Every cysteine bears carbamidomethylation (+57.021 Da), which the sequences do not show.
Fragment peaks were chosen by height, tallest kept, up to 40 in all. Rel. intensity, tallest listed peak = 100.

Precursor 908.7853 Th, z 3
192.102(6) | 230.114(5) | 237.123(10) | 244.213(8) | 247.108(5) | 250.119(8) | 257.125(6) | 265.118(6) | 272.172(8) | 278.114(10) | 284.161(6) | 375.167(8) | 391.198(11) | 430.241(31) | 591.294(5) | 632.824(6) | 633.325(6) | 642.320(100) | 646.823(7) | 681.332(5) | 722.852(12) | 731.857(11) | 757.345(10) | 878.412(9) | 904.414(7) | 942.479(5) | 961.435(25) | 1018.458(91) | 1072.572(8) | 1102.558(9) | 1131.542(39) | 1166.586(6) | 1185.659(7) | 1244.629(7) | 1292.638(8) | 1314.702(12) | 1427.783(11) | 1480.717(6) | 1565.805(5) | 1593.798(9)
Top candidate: YTQQGGSRPFGISTLIGGFDPDGTPR 99%
Modifications: none | Precursor mass error: +1.4 ppm | Explained intensity: 78% | Cleavages seen: 14 of 25 | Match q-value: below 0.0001
Annotation:
230.114: int. TQ
237.123: a2
247.108: b2-H2O
257.125: int. QQ
265.118: b2
272.172: y2
375.167: b3-H2O
430.241: y4
642.320: y6
646.823: b12²⁺
681.332: b13-H2O²⁺
731.857: b14-H2O²⁺
757.345: y7
878.412: b8
904.414: y8
961.435: y9
1018.458: y10
1102.558: y22²⁺
1131.542: y11
1166.586: y23²⁺
1244.629: y12
1292.638: b12
1480.717: b14
1565.805: a15
1593.798: b15
Probable second peptide in the scan: NYIIELNDSAIGLVQR [z=2] - b2 278.114, b3 391.198, b5 633.325, y10 1072.572, y11 1185.659, y12 1314.702, y13 1427.783

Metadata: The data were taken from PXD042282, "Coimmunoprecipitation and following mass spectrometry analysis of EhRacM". organism=Entamoeba histolytica HM-1:IMSS. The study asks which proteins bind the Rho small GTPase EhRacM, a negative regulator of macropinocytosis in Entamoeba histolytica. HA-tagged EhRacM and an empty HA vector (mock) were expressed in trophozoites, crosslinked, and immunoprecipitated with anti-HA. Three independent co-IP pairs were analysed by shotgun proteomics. Sample conditions: strain: HM-1:IMSS; material: trophozoites; genotype: empty vector (pEhEx-HA mock); treatment: DSP crosslinking; medium: BIS medium; extract: anti-HA co-immunoprecipitation eluate. The enzyme used for digestion was trypsin. Spectrometer: Orbitrap Fusion Lumos.